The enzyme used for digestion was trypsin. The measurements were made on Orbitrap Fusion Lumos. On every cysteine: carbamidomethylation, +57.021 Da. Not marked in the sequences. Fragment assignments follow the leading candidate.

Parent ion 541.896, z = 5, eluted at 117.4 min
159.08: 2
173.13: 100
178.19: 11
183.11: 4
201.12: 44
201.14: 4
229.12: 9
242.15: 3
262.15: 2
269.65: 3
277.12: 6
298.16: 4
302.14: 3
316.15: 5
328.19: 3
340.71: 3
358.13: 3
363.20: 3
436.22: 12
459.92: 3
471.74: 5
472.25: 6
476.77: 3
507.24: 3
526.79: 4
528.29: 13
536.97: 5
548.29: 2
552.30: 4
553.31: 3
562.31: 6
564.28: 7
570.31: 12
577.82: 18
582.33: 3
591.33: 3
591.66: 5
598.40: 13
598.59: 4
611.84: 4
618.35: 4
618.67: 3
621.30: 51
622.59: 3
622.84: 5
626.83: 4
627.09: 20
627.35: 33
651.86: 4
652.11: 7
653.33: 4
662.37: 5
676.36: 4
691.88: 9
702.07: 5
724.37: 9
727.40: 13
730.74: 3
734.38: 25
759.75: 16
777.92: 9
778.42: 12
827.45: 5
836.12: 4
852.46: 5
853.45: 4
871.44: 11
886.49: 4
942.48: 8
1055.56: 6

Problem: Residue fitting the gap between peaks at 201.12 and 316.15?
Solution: The gap equals 115.03 and corresponds to aspartate (D), which has a residue mass of 115.03.

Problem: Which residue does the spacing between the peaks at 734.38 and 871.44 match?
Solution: gap=137.06; residue=histidine (H); residue mass=137.06

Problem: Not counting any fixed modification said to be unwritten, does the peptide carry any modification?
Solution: None.

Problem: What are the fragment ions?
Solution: a2 at 173.13, y7 at 621.30, b2 at 201.12, y13++ at 627.35, y8 at 734.38, y12++ at 577.82, y23+++ at 759.75, y11++ at 528.29, y15++ at 727.40, y9++ at 436.22, y16++ M+1 at 778.42, y9 at 871.44, y14++ at 691.88, y16++ at 777.92, internal-DL at 229.12, y10 at 942.48, y6 at 564.28, y11 at 1055.56, y10++ M+1 at 472.25, y17++ at 827.45, b3 at 316.15, b13++ at 662.37, y10++ at 471.74, b2-H2O at 183.11, b8 at 853.45, b10++ at 526.79, y19+++ at 618.35, internal-TAE at 302.14, y22+++ at 730.74, internal-VDL at 328.19, y3 at 363.20, y2 at 262.15

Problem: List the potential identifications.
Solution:
1. TVDLSSHLAKVTAEVVLAHLGGGSTSR 0.99